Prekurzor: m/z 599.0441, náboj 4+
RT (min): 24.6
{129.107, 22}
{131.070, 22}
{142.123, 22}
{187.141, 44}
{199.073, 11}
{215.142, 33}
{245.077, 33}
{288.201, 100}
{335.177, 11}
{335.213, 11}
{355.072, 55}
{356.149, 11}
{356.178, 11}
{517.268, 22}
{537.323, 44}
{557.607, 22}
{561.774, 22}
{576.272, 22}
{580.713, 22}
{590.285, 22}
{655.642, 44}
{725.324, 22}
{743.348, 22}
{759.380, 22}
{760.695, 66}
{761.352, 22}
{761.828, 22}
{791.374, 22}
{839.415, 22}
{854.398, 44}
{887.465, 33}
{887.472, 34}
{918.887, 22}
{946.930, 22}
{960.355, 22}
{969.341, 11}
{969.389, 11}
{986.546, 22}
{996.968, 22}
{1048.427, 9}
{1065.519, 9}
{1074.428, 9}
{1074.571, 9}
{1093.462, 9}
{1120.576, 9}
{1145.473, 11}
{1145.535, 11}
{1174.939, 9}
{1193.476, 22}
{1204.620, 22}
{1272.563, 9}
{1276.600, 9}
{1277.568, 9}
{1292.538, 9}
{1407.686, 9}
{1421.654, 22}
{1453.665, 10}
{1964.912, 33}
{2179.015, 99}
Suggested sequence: LTTLKEWC(cam)DEMVKNQNDLR
Match confidence: very strong
Modified residues: carbamidomethylation on C8
Error: -1.8 ppm
Intensity explained: 46%
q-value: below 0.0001
Measured neutral mass: 2392.147 Da
Residues the ladder does not order: T3-L4, C8-E10, N14-Q15, N16-D17, L18-R19
Fragment assignments: y2 288.20, y4 517.27, y6 759.38, y7 887.47, y8 986.55, y12^2 761.35, y13^2 854.40, y14^2 918.89, y15 1964.91, y15^3 655.64, y17 2179.02, y18^3 760.70, b2 215.14, b10 1276.60, a2 187.14, internal-DE 245.08

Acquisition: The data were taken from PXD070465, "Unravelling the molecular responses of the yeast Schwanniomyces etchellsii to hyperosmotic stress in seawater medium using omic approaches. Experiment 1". Cells lysed, protein cleaned on 1D SDS-PAGE gel, trypsin digestion; nanoLC C18, 45 min gradient, TripleTOF 6600plus in SWATH mode, spectral library from gel slices. Experimental condition: organism: Schwanniomyces etchellsii; strain: CECT 11406; material: yeast cells. enzyme=trypsin. Acquisition instrument: TripleTOF 6600+.